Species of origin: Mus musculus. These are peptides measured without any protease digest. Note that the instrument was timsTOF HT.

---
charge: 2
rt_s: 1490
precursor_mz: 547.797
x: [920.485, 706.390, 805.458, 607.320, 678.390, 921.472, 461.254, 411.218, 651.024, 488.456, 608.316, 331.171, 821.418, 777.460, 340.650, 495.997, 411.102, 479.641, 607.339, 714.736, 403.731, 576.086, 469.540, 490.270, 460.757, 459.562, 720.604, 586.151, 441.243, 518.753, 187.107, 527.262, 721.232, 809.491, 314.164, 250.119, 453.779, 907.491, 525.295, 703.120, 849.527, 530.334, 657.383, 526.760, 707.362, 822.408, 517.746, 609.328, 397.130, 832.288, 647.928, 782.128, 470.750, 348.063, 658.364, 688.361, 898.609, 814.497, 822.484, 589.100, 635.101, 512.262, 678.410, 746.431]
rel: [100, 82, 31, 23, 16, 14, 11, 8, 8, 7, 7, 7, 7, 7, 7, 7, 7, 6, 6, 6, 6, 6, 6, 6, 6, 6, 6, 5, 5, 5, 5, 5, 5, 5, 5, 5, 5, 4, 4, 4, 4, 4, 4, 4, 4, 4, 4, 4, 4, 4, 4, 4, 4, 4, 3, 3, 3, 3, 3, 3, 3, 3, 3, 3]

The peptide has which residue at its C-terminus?
Glycine (G).

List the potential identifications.
SSRIYVVDVG
Estimated confidence: 0.99

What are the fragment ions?
- 920.485: b8
- 706.390: b6
- 805.458: b7
- 607.320: b5
- 678.390: a6
- 331.171: b3
- 777.460: a7
- 460.757: y8(2+)